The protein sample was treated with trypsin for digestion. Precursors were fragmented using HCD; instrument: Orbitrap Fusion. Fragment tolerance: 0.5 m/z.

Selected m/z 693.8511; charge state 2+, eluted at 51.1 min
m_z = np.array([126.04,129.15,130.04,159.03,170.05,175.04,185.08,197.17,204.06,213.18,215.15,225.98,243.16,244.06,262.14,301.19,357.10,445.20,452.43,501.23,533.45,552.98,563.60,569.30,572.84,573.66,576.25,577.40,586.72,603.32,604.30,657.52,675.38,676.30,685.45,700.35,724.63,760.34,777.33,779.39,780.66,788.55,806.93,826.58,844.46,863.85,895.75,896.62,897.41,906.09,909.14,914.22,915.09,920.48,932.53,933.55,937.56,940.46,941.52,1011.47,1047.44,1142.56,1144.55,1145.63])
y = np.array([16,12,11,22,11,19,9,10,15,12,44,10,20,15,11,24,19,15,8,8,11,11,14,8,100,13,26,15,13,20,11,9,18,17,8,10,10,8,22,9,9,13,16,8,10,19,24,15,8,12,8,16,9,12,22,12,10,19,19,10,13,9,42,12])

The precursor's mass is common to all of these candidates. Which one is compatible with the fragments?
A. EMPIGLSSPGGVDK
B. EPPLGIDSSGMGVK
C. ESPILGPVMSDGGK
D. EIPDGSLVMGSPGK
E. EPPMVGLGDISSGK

D fits best. Matched ions (b and y): 2 for A, 2 for B, 2 for C, 11 for D and 4 for E.

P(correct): 0.99
Peak labels: 204.06 y2+, 301.19 y3+, 445.20 y5+, 576.25 y6+, 675.38 y7+, 788.55 y8+, 932.53 y10+, 1047.44 y11+, 1144.55 y12+, 572.84 y12++, 243.16 b2+, 129.15 y1-H2O+, 215.15 a2+, 933.55 y10+ isotope, 1145.63 y12+ isotope